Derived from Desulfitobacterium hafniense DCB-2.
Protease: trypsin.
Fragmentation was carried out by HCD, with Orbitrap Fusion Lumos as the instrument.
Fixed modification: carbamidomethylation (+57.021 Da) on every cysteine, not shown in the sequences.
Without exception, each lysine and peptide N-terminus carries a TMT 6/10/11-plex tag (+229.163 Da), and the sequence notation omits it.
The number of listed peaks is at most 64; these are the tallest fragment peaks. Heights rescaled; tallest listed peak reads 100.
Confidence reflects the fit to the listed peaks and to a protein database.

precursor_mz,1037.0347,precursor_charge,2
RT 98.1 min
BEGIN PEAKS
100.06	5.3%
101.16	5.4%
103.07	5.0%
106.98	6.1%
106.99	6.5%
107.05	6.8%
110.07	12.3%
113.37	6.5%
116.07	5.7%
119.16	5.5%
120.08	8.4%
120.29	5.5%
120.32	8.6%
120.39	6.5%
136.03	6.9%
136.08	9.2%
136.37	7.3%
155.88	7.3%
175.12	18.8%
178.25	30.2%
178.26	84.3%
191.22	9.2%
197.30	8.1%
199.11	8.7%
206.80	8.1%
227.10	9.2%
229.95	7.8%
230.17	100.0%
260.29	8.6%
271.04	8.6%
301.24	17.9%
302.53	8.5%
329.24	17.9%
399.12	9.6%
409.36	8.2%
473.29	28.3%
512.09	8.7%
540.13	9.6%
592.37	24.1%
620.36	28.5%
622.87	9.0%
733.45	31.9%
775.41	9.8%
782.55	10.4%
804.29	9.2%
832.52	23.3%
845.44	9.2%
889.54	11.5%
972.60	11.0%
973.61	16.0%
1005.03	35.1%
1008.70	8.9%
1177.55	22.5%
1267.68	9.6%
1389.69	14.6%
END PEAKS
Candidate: VSGFLVGSPEEYGSIM(ox)R
Est. probability: 0.90
Mass error: +4.7 ppm; Explained intensity: 46%; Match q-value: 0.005; Source protein: Glycosyl transferase group 1 (Dhaf_4176, B8FTU2); Protein positions: 283-299
Peak labels: 120.08 -> immonium F; 136.08 -> immonium Y; 175.12 -> y1; 230.17 -> tag ion; 301.24 -> a1; 329.24 -> b1; 473.29 -> b3; 592.37 -> a4; 620.36 -> b4; 733.45 -> b5; 832.52 -> b6; 889.54 -> b7; 1005.03 -> p-CH4SO²⁺; 1177.55 -> y11-CH4SO